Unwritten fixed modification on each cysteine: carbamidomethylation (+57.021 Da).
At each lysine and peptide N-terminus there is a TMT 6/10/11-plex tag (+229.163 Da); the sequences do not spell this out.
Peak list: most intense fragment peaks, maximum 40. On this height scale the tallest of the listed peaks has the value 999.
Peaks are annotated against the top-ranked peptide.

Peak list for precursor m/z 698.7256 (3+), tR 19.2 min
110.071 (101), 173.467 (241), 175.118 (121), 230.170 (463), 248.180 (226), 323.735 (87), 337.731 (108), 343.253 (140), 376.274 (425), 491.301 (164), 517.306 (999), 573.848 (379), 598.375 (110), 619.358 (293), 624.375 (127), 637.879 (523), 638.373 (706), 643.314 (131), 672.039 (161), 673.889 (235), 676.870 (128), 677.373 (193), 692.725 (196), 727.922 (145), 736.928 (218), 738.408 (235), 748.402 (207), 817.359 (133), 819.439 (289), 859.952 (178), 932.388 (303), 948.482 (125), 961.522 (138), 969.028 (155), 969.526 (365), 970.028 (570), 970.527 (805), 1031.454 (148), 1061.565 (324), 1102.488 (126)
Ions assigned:
y1: 376.274
y2: 491.301
y3: 619.358
y4: 748.402
y5: 819.439
y6: 948.482
y7: 1061.565
b2++: 337.731
b5++: 517.306
b6++: 573.848
b7++: 638.373
b8++: 673.889
b9++: 738.408
b11++: 859.952
precursor-H2O+++: 692.725
cleaved tag: 230.170
Likeliest peptide: SKPFDLEAEQDK (0.99)
Modifications: only the fixed ones
Molecular formula: C85[13C]12H155N18[15N]3O29
Precursor error: -3.0 ppm
Share of listed intensity explained: 50%
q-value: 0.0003
Source protein: VHS domain-containing protein (CTHT_0044250, G0S921)
Species: Chaetomium thermophilum
Precursor neutral mass: 2093.155 Da
Residues whose order the peaks leave open: S1-K2, P3-D5

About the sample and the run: The sample derives from Thermochaetoides thermophila. Experimental condition: strain: CGMCC 3.17990; material: mycelium; medium: CCM medium; time: 3 days growth; temperature: 30, 50 and 55 °C mixed in one TMT set; fraction: 11. The peptides result from digestion with trypsin. The instrument was Q Exactive Plus, and the fragmentation method was HCD.